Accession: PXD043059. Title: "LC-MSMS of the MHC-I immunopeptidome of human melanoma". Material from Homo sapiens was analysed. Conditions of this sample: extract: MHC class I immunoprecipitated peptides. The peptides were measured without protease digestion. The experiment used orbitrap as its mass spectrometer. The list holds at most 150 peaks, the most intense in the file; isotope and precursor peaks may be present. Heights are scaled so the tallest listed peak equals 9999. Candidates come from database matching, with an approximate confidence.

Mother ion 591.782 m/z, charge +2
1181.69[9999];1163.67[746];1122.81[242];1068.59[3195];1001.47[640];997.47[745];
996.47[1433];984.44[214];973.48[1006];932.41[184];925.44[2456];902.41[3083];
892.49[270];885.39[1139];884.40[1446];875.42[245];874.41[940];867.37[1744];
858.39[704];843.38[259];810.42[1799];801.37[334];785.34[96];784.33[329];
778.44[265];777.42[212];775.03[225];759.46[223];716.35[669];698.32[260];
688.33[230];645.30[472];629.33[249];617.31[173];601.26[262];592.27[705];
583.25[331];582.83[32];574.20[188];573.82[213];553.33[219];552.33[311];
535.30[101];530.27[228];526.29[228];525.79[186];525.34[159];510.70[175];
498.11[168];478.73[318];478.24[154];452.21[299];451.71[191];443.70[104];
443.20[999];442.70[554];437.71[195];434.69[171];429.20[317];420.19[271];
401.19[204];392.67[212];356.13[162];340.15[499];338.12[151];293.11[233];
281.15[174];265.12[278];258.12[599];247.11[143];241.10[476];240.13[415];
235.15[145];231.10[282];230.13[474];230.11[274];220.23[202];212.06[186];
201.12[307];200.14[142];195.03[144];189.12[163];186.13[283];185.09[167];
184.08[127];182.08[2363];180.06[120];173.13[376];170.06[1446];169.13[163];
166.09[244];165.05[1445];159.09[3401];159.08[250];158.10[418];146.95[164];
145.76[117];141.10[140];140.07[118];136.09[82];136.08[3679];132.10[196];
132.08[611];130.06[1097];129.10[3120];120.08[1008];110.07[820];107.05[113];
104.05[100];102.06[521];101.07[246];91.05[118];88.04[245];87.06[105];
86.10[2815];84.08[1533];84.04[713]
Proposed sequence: WADSRANTVY
Posterior probability: 99%
Molecular formula: C52H75N15O17
Theoretical neutral mass: 1181.5465 Da
Share of listed intensity explained: 36%
Bond coverage: 6 of 9
Observed mass: 1181.549 Da
Order taken from the database: S4-N7
Annotation: 87.06 (immonium N), 88.04 (immonium D), 136.08 (immonium Y), 159.09 (immonium W), 182.08 (y1+), 230.13 (a2+), 258.12 (b2+), 281.15 (y2+), 392.67 (b7-NH3++), 401.19 (b7++), 442.70 (b8-H2O++), 443.20 (b8-NH3++), 443.70 (b8-NH3++ M+1), 451.71 (b8++), 784.33 (b7-NH3+), 801.37 (b7+), 810.42 (y7+), 874.41 (a8+), 884.40 (b8-H2O+), 885.39 (b8-NH3+), 902.41 (b8+), 925.44 (y8+), 973.48 (a9+), 984.44 (b9-NH3+), 996.47 (y9+), 1001.47 (b9+)